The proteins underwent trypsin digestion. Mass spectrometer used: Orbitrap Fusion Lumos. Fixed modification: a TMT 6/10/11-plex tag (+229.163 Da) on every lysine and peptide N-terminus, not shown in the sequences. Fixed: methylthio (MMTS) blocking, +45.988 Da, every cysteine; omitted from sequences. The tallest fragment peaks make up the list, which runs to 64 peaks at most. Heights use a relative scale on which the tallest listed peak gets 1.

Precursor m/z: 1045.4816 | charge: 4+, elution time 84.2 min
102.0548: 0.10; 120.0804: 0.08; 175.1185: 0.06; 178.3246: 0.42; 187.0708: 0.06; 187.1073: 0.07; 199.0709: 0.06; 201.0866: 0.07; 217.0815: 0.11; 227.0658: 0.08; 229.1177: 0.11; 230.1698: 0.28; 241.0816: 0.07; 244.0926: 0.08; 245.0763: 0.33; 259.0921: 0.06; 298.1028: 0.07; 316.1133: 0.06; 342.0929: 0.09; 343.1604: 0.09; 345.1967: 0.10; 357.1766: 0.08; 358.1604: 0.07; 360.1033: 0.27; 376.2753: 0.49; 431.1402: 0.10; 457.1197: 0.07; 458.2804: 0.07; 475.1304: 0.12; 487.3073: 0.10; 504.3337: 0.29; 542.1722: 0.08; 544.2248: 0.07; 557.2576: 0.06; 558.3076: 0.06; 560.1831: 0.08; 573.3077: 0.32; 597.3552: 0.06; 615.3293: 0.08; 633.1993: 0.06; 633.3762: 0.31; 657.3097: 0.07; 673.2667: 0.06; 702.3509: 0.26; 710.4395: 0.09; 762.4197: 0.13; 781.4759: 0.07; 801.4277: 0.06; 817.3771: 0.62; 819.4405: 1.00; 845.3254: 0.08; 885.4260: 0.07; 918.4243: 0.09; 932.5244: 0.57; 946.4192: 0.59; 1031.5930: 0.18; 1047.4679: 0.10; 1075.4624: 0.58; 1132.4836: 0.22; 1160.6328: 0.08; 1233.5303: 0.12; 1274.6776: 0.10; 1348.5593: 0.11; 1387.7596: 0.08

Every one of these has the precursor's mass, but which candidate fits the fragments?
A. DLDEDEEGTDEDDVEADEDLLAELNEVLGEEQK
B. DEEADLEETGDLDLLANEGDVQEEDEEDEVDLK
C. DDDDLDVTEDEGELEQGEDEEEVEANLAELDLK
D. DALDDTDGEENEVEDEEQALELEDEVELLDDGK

DLDEDEEGTDEDDVEADEDLLAELNEVLGEEQK (A).

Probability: 99%
Explained peaks: y5 (819.4405); b5 (817.3771); b6 (946.4192); b7 (1075.4624); y6 (932.5244); y1 (376.2753); int DE (245.0763); b3 (573.3077); y3 (633.3762); y2 (504.3337); tag ion (230.1698); int DED (360.1033); b4 (702.3509); b8 (1132.4836); y7 (1031.5930); y4 (762.4197); b9 (1233.5303); int DEDD (475.1304); int TD (217.0815); int LD (229.1177); b10 (1348.5593); b1 (345.1967); y2-NH3 (487.3073); y9 (1274.6776); int DEEG (431.1402); immonium E (102.0548); a7 (1047.4679); a6 (918.4243); int NEV (343.1604); int DED-H2O (342.0929); int NE (244.0926); int DE-H2O (227.0658); y8 (1160.6328); int ELN (357.1766); y10 (1387.7596); int EEG-H2O (298.1028); int EA (201.0866); int LDE (358.1604); b2 (458.2804); int EE-H2O (241.0816); int EE (259.0921); y5-H2O (801.4277); int EG (187.0708); int EEG (316.1133); int TD-H2O (199.0709)